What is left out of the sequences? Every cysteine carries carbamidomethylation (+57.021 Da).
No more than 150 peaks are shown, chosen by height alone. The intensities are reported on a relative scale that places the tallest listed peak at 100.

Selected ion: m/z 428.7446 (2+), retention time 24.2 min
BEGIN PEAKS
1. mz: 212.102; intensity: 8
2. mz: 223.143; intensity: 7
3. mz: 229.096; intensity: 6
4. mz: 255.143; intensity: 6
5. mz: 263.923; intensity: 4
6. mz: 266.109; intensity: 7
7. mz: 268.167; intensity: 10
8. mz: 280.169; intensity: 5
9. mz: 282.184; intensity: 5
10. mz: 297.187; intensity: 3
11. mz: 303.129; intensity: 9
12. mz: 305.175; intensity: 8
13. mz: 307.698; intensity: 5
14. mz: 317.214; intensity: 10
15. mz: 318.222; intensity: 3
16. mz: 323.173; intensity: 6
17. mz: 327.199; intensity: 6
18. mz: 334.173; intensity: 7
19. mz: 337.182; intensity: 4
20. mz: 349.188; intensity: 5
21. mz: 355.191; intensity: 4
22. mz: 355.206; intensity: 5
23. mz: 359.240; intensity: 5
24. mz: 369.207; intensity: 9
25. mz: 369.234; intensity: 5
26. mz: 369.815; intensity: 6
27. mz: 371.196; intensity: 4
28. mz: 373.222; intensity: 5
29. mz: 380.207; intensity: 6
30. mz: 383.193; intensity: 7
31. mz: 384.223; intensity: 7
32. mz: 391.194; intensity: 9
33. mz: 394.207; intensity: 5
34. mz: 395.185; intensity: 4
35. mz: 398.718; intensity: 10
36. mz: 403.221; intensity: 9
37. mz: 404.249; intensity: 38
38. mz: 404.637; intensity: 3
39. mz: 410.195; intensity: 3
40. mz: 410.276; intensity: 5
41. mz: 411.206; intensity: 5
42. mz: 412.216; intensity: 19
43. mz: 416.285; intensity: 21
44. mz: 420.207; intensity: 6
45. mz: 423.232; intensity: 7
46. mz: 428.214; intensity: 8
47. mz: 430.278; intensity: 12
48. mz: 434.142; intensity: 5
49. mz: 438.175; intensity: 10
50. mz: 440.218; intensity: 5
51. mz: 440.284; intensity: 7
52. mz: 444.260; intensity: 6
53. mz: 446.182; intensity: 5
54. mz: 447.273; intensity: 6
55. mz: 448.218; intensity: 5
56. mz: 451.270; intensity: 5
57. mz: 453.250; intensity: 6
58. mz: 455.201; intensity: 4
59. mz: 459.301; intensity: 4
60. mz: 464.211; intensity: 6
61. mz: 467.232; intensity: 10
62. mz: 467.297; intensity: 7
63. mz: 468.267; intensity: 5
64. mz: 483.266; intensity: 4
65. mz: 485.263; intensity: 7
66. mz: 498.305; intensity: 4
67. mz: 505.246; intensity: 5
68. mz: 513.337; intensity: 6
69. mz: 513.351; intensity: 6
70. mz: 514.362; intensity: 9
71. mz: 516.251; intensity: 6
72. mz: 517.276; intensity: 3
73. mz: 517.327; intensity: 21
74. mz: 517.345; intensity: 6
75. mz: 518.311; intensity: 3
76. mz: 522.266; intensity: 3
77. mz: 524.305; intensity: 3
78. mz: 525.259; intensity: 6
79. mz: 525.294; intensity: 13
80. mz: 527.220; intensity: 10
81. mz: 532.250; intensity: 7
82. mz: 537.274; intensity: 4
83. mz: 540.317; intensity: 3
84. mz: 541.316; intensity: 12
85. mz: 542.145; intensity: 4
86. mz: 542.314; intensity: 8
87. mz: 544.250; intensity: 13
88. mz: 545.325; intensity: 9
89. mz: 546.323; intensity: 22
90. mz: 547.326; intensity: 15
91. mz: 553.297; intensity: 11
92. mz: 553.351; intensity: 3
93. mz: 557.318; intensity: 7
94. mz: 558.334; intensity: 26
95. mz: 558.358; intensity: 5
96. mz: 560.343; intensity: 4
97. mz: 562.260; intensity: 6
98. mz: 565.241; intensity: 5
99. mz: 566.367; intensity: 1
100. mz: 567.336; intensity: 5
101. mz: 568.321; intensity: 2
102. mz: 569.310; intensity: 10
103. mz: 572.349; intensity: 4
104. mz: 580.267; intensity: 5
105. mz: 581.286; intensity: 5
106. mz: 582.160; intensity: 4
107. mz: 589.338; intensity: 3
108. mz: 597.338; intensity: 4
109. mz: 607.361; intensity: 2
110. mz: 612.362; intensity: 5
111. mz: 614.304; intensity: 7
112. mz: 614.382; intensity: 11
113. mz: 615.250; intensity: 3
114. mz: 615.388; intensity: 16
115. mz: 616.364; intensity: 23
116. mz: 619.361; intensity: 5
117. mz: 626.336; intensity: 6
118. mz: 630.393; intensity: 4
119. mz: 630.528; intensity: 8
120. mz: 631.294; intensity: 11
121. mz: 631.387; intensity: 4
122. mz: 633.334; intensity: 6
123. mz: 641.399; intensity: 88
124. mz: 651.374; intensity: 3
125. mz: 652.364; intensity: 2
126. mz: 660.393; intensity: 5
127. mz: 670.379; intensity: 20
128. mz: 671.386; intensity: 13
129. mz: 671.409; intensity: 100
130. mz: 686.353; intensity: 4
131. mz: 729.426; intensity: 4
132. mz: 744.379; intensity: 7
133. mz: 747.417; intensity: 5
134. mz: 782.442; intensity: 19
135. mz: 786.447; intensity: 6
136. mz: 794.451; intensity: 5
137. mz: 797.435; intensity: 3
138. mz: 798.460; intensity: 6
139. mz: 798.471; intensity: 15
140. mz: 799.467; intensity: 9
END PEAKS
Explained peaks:
mz,ion
317.21,y3 +GLK
404.25,y4 +S
517.33,y5 +L
614.38,y6 +P
307.70,y6++
671.41,y7 +G
453.25,b5
327.20,y7-H2O++
782.44,y8-NH3
522.27,b6-H2O
580.27,b7-NH3
268.17,int GPL
Likeliest peptide: GQGPLSGLK
Confidence in the match: 90%
Calculated monoisotopic mass: 855.4814 Da; Matched intensity: 20%; Source protein: Alpha-methylacyl-CoA racemase (CCNA_01917, A0A0H3C7Q8); Residues: 2-10

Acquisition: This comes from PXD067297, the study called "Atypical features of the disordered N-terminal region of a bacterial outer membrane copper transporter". The sample is from Caulobacter vibrioides NA1000. Sample details: strain: NA1000; medium: PYE. The proteins had been digested by trypsin. The data come from timsTOF Pro.